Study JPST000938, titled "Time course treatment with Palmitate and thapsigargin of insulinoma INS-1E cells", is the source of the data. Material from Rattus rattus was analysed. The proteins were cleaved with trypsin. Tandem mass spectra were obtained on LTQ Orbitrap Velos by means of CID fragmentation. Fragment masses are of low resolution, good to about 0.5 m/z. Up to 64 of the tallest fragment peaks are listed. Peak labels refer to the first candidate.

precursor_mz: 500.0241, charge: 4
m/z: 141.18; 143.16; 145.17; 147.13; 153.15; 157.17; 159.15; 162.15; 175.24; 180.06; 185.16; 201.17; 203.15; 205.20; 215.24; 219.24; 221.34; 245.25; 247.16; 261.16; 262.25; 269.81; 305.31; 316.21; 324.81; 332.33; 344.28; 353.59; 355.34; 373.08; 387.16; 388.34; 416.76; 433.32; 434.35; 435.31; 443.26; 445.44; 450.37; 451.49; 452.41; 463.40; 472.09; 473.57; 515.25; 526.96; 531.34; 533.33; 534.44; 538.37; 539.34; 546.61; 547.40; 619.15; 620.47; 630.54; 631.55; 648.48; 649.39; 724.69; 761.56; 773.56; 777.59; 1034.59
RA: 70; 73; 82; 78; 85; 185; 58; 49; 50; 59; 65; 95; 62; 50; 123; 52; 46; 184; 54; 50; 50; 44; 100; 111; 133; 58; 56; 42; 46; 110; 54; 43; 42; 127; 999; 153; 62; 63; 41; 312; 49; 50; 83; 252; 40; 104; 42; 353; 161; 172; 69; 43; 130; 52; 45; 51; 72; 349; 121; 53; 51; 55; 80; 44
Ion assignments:
| m/z | ion |
|---|---|
| 451.49 | y1 +K(+304.21) |
| 761.56 | y4 +IQS(-18.01) |
| 473.57 | y6^2 +LA |
| 434.35 | b1 +(+304.21)-E |
| 533.33 | b2 +V |
| 777.59 | b4 +DE |
| 526.96 | b6^2 +QM(+15.99) |
| 619.15 | b8^2 +LA |
| 433.32 | y1-H2O |
| 1034.59 | b6-H2O |
| 620.47 | a3 |
| 324.81 | y3^2 or b3^2 |
| 648.48 | y3 or b3 |
| 435.31 | b1 M+1 |
| 452.41 | y1 M+1 |
| 534.44 | b2 M+1 |
Peptide: (+304.21)-EVDEQM(+15.99)LAIQS(-18.01)K(+304.21) 0.30; something unlisted 0.70
Measured neutral mass: 1996.067 Da